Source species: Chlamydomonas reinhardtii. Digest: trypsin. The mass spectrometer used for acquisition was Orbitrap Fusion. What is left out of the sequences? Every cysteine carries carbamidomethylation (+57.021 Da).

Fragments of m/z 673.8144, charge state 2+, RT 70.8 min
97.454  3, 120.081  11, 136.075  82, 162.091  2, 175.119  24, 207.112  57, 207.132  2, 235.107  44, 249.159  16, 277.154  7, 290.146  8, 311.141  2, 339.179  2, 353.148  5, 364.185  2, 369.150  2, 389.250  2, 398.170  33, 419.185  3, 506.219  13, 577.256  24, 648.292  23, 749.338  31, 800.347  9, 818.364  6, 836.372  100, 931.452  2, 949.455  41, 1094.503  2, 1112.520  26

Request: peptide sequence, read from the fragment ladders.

The neutral mass of the precursor (m/z 673.8144, 2+) is 1345.614 Da.

With water plus a proton (19.018) as the starting point, the y ladder from the C-terminus reads:
y1 175.119: +156.101 = R
y2 290.146: +115.027 = D
y3 419.185: +129.039 = E
y4 506.219: +87.034 = S
y5 577.256: +71.037 = A
y6 648.292: +71.036 = A
y7 749.338: +101.046 = T
y8 836.372: +87.034 = S
y9 949.455: +113.083 = L/I
y10 1112.520: +163.065 = Y
From: last y ion; to: whole peptide (MH+); difference: 234.10 = a gap (could be A + Y, or F + S, or H + P, in either order)

The b series goes from the N-terminus, and its starting value is a proton (1.007):
b2 235.107: +234.100 = a gap (could be A + Y, or F + S, or H + P, in either order)
b3 398.170: +163.063 = Y

Combined: [234.100 Da]YLSTAASEDR. These steps give only the mass of each gap. L = Leu or Ile.

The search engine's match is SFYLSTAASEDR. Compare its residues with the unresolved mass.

- SF: calculated 234.100, observed 234.100
The peptide's calculated mass is 1345.615 Da.

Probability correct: 0.99
Ion assignments: 120.081 is imm F, 136.075 is imm Y, 175.119 is y1, 207.112 is a2, 235.107 is b2, 249.159 is YL-CO internal, 277.154 is YL internal, 290.146 is y2, 311.141 is FY internal, 364.185 is YLS internal, 398.170 is b3, 419.185 is y3, 506.219 is y4, 577.256 is y5, 648.292 is y6, 749.338 is y7, 818.364 is y8-H2O, 836.372 is y8, 931.452 is y9-H2O, 949.455 is y9, 1094.503 is y10-H2O, 1112.520 is y10